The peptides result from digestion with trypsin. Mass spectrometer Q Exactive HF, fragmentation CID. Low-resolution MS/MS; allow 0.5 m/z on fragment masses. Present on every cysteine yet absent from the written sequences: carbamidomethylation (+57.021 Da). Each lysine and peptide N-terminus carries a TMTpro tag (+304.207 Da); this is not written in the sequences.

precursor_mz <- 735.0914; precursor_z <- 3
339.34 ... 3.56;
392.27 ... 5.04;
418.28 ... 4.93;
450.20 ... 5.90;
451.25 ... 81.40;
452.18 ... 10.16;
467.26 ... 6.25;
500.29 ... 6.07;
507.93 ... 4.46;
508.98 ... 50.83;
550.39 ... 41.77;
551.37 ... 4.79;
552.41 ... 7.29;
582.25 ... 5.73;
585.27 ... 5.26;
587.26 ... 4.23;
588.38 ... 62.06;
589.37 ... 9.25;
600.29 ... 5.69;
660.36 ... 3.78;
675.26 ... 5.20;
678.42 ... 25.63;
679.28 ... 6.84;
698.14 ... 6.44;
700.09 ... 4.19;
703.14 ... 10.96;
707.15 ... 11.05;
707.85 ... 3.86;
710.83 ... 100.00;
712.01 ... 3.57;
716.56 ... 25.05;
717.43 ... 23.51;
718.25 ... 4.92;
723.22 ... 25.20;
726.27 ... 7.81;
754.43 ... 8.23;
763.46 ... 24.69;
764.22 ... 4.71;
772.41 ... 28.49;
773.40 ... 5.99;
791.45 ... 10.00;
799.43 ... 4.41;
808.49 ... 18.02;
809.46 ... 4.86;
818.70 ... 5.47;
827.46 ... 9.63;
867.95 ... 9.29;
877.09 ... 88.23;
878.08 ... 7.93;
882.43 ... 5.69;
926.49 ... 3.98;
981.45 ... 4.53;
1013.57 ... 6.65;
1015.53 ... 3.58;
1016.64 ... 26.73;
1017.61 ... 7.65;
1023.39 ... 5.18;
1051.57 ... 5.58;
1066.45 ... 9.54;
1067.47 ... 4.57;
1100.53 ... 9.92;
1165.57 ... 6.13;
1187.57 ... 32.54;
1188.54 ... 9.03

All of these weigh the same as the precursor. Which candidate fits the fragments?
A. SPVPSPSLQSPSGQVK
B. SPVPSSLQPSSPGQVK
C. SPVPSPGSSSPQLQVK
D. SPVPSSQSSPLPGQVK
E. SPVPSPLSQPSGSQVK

(C)
b and y ions with a match: 9 for A, 11 for B, 17 for C, 9 for D and 9 for E.

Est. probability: 0.99
Peak assignments: 392.27 b_1, 451.25 y_1, 452.18 y_1 13C, 508.98 y_6^2, 550.39 y_2, 551.37 y_2 13C, 552.41 y_7^2, 588.38 b_3, 589.37 b_3 13C, 660.36 y_3-H2O, 678.42 y_3, 679.28 y_3 13C, 707.15 b_12^2, 716.56 y_11^2, 754.43 b_5-H2O or b_13-H2O^2, 763.46 b_13^2, 772.41 b_5, 773.40 b_5 13C, 791.45 y_4, 808.49 y_13^2, 827.46 b_14^2, 867.95 b_15-H2O^2, 877.09 b_15^2, 926.49 b_7, 1013.57 b_8, 1016.64 y_6, 1017.61 y_6 13C, 1100.53 b_9, 1187.57 b_10, 1188.54 b_10 13C